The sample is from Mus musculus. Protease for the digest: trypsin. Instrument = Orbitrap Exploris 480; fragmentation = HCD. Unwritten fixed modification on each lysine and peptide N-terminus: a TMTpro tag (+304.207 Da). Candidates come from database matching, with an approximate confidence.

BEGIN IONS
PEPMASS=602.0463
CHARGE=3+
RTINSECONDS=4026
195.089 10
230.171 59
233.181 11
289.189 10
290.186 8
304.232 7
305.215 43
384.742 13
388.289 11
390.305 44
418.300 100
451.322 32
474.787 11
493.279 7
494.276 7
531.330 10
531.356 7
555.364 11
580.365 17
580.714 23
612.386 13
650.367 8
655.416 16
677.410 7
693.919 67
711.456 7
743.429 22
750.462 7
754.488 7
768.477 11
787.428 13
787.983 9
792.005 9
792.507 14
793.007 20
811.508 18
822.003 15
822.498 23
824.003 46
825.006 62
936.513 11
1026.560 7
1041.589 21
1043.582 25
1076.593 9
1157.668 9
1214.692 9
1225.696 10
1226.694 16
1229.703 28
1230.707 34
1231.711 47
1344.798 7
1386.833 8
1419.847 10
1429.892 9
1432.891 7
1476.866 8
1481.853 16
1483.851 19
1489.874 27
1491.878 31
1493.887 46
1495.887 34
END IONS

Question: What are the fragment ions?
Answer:
451.32: y1
580.37: y2
743.43: y3
1386.83: y6
693.92: y6²⁺
418.30: b1
531.36: b4²⁺
677.41: b6²⁺
390.31: a1
936.51: int. PNKYE
305.22: intact tag

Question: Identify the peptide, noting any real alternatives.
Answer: LPNKYEK
Probability: 85%
Other candidates: none found